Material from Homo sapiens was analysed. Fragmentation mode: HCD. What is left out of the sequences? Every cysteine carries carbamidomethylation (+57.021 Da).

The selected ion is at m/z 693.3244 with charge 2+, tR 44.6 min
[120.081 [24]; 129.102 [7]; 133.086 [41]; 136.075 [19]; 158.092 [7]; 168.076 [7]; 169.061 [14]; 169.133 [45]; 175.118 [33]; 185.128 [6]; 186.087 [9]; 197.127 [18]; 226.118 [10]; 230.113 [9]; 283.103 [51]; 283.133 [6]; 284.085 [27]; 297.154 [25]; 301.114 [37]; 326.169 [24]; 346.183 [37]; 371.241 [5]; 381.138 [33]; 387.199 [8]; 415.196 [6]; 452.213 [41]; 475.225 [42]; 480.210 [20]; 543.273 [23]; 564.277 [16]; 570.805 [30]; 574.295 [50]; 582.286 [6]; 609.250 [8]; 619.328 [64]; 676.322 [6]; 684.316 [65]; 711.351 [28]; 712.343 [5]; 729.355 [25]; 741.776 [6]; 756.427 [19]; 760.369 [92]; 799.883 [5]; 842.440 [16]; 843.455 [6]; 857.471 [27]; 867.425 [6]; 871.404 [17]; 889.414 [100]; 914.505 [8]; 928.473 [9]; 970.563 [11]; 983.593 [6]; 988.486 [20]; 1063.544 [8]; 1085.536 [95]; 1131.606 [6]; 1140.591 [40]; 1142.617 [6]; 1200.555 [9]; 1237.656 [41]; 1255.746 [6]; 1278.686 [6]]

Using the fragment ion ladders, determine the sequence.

The precursor appears at m/z 693.3244 with charge 2+; its neutral mass is 1384.634 Da.

y series, read from the C-terminus, beginning at water plus a proton (19.018):
y1 175.118: +156.100 = R
y3 346.183: +171.065 = a gap consistent with G + N
y4 475.225: +129.042 = E
y5 574.295: +99.070 = V
y6 760.369: +186.074 = W
y7 889.414: +129.045 = E
y8 988.486: +99.072 = V
y9 1085.536: +97.050 = P
y10 1200.555: +115.019 = D
Step from the final y ion to the whole peptide (MH+): 185.09 = a gap consistent with A + N, or G + Q

b ladder, read from the N-terminal end, beginning with a proton (1.007):
b2 186.087: +185.080 = a gap consistent with A + N, or G + Q
b3 301.114: +115.027 = D

These singly charged ions give only part of the sequence: <185.080>DPVEWVE<171.065>R.

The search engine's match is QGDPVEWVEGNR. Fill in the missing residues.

- QG: calculated 185.080, observed 185.080
- GN: calculated 171.064, observed 171.065
Total: 1384.637 Da calculated, 1384.634 Da from the precursor.

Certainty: 99%
Assignments:
- y(1) +R, 175.118
- y(3) +GN, 346.183
- y(4) +E, 475.225
- y(5) +V, 574.295
- y(6) +W, 760.369
- y(7) +E, 889.414
- y(8) +V, 988.486
- y(9) +P, 1085.536
- y(9)++, 543.273
- y(10) +D, 1200.555
- b(2) +QG, 186.087
- b(3) +D, 301.114
- y(7)-H2O, 871.404
- b(2)-H2O, 168.076
- b(2)-NH3, 169.061
- b(3)-H2O, 283.103
- b(3)-NH3, 284.085
- b(4)-NH3, 381.138
- b(5)-NH3, 480.210
- b(6)-NH3, 609.250
- a(2), 158.092
- precursor-H2O++, 684.316
- int PV-CO, 169.133
- int PV, 197.127
- int PVE, 326.169
- int VEW, 415.196